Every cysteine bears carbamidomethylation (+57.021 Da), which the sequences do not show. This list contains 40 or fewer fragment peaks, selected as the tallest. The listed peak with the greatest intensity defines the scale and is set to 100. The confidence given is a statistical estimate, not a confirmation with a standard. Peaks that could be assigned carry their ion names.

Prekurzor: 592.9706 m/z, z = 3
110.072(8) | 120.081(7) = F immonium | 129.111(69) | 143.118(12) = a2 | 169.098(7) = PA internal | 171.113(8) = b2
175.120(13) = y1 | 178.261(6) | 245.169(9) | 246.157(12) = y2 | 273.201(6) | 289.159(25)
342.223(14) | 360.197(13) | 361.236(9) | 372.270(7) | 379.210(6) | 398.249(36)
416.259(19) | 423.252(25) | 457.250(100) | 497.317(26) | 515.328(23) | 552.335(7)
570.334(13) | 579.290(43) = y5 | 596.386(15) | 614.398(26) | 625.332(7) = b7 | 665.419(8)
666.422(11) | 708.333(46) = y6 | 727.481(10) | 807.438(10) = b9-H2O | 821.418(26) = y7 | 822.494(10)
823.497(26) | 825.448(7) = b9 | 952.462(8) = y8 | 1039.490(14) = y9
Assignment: AVAQSPAISMLEGFEAR
How sure: 0.99
Alternative assignments: none close
PTMs: none; Mass error: +1.3 ppm; Matched intensity: 29%; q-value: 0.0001; Protein match: L-aspartate oxidase (nadB, Q2JZX2); Residues: 145-161; Species: Rhizobium etli; Neutral mass: 1775.890 Da; Order taken from the database: A1-V2, A3-A7, G13-E15

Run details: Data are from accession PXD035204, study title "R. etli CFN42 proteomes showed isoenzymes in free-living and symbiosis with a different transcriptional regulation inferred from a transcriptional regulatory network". The sample under study is from Rhizobium etli CFN 42. Sample conditions: strain: CFN42; material: free-living cells; setting: free-living culture; time: 6 h growth; medium: minimal medium with ammonium chloride and succinate. The proteins were cleaved with trypsin. Data were collected with HCD fragmentation on LTQ.